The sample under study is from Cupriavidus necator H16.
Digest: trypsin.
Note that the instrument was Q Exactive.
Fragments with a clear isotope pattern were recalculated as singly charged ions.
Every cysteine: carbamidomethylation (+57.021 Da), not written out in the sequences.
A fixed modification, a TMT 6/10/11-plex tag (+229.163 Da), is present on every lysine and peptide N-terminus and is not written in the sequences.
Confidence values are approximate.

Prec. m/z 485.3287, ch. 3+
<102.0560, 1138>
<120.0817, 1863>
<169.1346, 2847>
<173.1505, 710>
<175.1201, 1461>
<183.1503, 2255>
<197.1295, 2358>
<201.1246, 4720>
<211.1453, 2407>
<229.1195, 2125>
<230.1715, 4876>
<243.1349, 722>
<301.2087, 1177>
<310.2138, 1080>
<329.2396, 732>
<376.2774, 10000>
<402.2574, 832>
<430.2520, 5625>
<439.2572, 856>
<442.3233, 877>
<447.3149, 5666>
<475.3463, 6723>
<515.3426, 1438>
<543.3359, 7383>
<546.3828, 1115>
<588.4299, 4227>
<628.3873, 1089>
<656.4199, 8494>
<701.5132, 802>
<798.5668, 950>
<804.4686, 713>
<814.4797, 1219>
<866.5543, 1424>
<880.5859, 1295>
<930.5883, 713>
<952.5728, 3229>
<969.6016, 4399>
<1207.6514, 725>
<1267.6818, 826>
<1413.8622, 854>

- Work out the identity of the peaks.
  {"y1": 376.28, "y2": 475.35, "y3": 588.43, "y4": 701.51, "y5": 798.57, "b1": 301.21, "b2": 430.25, "b3": 543.34, "b4": 656.42, "b6": 866.55, "a2": 402.26, "a3": 515.34, "LP-CO internal": 183.15, "LP internal": 211.15, "EI internal": 243.13, "imm. E": 102.06, "intact tag": 230.17}

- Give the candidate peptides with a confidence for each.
  AEILPLLVK - 99%

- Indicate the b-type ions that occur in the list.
  b1, b2, b3, b4 and b6.